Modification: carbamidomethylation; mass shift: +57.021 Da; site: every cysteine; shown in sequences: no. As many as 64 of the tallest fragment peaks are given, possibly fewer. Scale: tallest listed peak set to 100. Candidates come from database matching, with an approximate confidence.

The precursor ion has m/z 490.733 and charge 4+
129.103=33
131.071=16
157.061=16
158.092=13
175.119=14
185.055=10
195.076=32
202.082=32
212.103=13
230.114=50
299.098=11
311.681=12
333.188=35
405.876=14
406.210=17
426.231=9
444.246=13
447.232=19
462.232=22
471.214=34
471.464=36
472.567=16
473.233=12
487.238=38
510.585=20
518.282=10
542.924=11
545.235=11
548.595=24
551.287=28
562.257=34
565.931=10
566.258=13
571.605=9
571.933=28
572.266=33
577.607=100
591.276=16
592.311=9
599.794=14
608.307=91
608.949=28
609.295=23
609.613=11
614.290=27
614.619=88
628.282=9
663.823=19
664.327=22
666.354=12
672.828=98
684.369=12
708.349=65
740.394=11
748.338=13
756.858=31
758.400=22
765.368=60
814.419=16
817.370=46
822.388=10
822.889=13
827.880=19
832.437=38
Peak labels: 175.12 y(1) +R, 333.19 y(3) +TG, 462.23 y(4) +E, 591.28 y(5) +E, 817.37 y(7) +PE, 487.24 y(8)++ +R, 551.29 y(9)++ +K, 608.31 y(10)++ +N, 405.88 y(10)+++, 672.83 y(11)++ +E, 708.35 y(12)++ +A, 472.57 y(12)+++, 765.37 y(13)++ +N, 510.59 y(13)+++, 822.39 y(14)++ +N, 548.60 y(14)+++, 577.61 y(15)+++ +S, 230.11 b(2) +TQ, 545.24 b(5) +SNN, 158.09 y(1)-NH3, 599.79 y(10)-NH3++, 663.82 y(11)-H2O++, 756.86 y(13)-NH3++, 212.10 b(2)-H2O, 202.08 internal SN, 406.21 y(10)+++ 13C, 664.33 y(11)-H2O++ 13C, 822.89 y(14)++ 13C
Call: TQSNNAENKRPEEETGR
How sure: 99%
Modified residues: none | Molecular formula: C76H126N28O33 | Protein: Serine/threonine-protein kinase MARK2 (Mark2, Q05512) | Order not fixed by the main ion series: T1-Q2, P11-E12, T15-G16

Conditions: The sample analysed here came from Mus musculus. The study asks how the NMD endonuclease SMG6 acts in male germ cells and whether it links to the chromatoid body and the piRNA pathway. Testis lysates from adult mice were immunoprecipitated with anti-SMG6, anti-SMG7 or rabbit IgG control, and the bound proteins were identified by mass spectrometry. Conditions of this sample: material: testis lysate; treatment: immunoprecipitation with anti-SMG7. The protein sample was treated with trypsin for digestion. MS/MS on LTQ Orbitrap Elite, fragmentation by HCD.